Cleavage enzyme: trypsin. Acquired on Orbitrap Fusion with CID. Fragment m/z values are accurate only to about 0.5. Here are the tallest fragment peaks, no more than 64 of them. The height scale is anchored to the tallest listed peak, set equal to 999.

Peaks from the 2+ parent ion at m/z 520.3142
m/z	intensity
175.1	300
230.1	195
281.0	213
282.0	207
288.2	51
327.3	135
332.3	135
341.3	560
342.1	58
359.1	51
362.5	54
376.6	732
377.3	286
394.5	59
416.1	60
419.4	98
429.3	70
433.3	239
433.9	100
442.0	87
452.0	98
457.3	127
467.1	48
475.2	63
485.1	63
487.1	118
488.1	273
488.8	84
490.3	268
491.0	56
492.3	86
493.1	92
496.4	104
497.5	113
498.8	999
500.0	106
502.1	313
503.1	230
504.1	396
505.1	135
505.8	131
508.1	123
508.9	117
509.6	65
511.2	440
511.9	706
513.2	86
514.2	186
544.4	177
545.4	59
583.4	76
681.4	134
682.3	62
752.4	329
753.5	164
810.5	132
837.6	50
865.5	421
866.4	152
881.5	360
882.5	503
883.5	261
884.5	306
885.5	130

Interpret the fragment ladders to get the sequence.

For the precursor at m/z 520.3142 in charge state 2+, the neutral mass is 1038.614 Da.

y ions: C-terminus first, starting mass water plus a proton (19.018):
y1 175.1: +156.1 = R
y2 288.2: +113.1 = L/I
y3 359.1: +70.9 = A
y4 496.4: +137.3 = H
y5 583.4: +87.0 = S
y7 753.5: +170.1 = a gap (could be A + V, or G + L/I, in either order)
Difference between MH+ and the last y ion: 286.1 = G with the terminal +229.16

With a proton (1.007) as the starting point, the b ladder from the N-terminus reads:
b? 457.3: +456.3 = a gap (could be A + R, or L/I + N, or Q + V, after taking off the terminal +229.16, in either order)
b? 544.4: +87.1 = S
b? 681.4: +137.0 = H
b? 752.4: +71.0 = A
b? 865.5: +113.1 = L/I
Difference between MH+ less water and the last b ion: 156.1 = R

Putting the steps together: (+229.16)-G<gap 170.1>SHALR. This is not a full sequence. Mass does not tell L from I, so L stands for either.

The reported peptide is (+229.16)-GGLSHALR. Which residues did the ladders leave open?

GL accounts for the 170.1 gap (calc. 170.106).
Total: 1038.614 Da calculated, 1038.614 Da from the precursor.

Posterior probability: 98%
Fragment ions:
341.3  y3-H2O or b5^2
511.2  precursor-H2O^2
865.5  b7
752.4  b6
175.1  y1
544.4  b4
753.5  y7
866.4  b7 13C
681.4  b5
457.3  b3
496.4  y4
583.4  y5
429.3  a3
682.3  b5 13C
545.4  b4 13C
288.2  y2
359.1  y3
837.6  a7